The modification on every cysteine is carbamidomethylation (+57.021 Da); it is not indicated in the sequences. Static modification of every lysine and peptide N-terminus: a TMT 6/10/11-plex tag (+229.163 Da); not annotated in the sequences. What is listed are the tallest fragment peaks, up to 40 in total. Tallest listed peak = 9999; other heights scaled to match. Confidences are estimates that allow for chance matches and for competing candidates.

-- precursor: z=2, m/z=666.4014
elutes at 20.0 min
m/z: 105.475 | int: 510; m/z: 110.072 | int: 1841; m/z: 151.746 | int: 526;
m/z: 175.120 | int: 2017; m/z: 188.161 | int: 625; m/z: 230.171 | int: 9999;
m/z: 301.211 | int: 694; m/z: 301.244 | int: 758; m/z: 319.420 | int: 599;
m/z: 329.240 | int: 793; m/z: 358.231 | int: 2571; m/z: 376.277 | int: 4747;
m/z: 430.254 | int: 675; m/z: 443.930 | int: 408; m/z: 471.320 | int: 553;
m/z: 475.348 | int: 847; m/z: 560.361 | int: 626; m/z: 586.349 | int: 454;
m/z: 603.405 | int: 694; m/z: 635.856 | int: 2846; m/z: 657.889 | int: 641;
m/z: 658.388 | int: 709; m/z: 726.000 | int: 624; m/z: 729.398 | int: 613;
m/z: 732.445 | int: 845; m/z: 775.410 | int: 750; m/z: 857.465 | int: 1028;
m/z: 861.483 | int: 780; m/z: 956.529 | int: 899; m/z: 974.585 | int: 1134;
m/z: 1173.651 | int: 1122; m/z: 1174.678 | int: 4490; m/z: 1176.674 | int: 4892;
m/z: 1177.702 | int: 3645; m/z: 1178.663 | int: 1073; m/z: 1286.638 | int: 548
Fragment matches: {"376.277": "y1", "475.348": "y2", "603.405": "y3", "732.445": "y4", "861.483": "y5", "974.585": "y6", "358.231": "b1", "471.320": "b2", "729.398": "b4", "857.465": "b5", "956.529": "b6", "657.889": "prec-NH3²⁺", "230.171": "tag ion", "658.388": "prec-NH3²⁺ isotope"}
Ranking: {"QLEEQVK": "high"}
Modified residues: only the fixed ones | Chemical formula: C53[13C]8H104N12[15N]2O18 | Precursor error: +1.5 ppm | Backbone bonds with an ion: 6 of 6 | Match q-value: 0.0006 | Protein's organism: Homo sapiens | Neutral mass: 1330.788 Da | Order not fixed by the main ion series: none

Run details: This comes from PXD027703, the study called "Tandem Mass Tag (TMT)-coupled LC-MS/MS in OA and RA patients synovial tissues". Species: Homo sapiens. Experimental condition: run type: fraction series; material: synovial tissue; mixed groups: rheumatoid arthritis pools and osteoarthritis pools; extract: high pH reversed-phase peptide fraction. Enzyme used for proteolysis: trypsin. Instrument used: Q Exactive. Fragmentation used: HCD.